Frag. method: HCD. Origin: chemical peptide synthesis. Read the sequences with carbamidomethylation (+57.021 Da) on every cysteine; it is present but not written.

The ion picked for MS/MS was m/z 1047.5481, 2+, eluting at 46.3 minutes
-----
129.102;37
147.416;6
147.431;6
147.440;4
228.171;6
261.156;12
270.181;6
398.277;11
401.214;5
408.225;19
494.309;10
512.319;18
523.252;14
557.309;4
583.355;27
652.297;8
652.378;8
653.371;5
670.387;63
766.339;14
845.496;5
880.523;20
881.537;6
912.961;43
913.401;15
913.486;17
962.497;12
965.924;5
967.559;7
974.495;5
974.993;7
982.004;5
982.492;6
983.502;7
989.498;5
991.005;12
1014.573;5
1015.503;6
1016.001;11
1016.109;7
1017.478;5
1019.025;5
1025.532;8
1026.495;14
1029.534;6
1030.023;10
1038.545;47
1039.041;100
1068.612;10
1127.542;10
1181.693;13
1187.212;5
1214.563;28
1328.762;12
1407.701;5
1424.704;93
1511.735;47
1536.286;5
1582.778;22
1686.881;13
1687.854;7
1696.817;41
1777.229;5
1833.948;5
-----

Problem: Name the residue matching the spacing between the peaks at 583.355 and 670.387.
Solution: The match is serine (S): gap 87.032, residue mass 87.032.

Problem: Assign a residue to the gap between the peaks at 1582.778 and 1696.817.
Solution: The match is asparagine (N): gap 114.039, residue mass 114.043.

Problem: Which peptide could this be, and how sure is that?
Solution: IGVKNASPISTLFNEDFNK - 99%

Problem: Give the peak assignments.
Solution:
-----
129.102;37 [y1-H2O]
147.416;6 [none]
147.431;6 [none]
147.440;4 [none]
228.171;6 [int(VK)]
261.156;12 [y2]
270.181;6 [b3]
398.277;11 [b4]
401.214;5 [int(KNAS)]
408.225;19 [y3]
494.309;10 [b5-H2O]
512.319;18 [b5]
523.252;14 [y4]
557.309;4 [none]
583.355;27 [b6]
652.297;8 [y5]
652.378;8 [b7-H2O]
653.371;5 [b7-NH3]
670.387;63 [b7]
766.339;14 [y6]
845.496;5 [none]
880.523;20 [b9]
881.537;6 [none]
912.961;43 [y16^2+]
913.401;15 [y7]
913.486;17 [none]
962.497;12 [y17^2+]
965.924;5 [none]
967.559;7 [b10]
974.495;5 [b18^2+]
974.993;7 [b18^2+ 13C]
982.004;5 [y18-H2O^2+]
982.492;6 [y18-NH3^2+]
983.502;7 [none]
989.498;5 [none]
991.005;12 [y18^2+]
1014.573;5 [none]
1015.503;6 [none]
1016.001;11 [none]
1016.109;7 [none]
1017.478;5 [none]
1019.025;5 [none]
1025.532;8 [none]
1026.495;14 [y8]
1029.534;6 [none]
1030.023;10 [none]
1038.545;47 [p-H2O^2+]
1039.041;100 [p-NH3^2+]
1068.612;10 [b11]
1127.542;10 [y9]
1181.693;13 [b12]
1187.212;5 [none]
1214.563;28 [y10]
1328.762;12 [b13]
1407.701;5 [y12-NH3]
1424.704;93 [y12]
1511.735;47 [y13]
1536.286;5 [none]
1582.778;22 [y14]
1686.881;13 [b16]
1687.854;7 [none]
1696.817;41 [y15]
1777.229;5 [none]
1833.948;5 [b17]
-----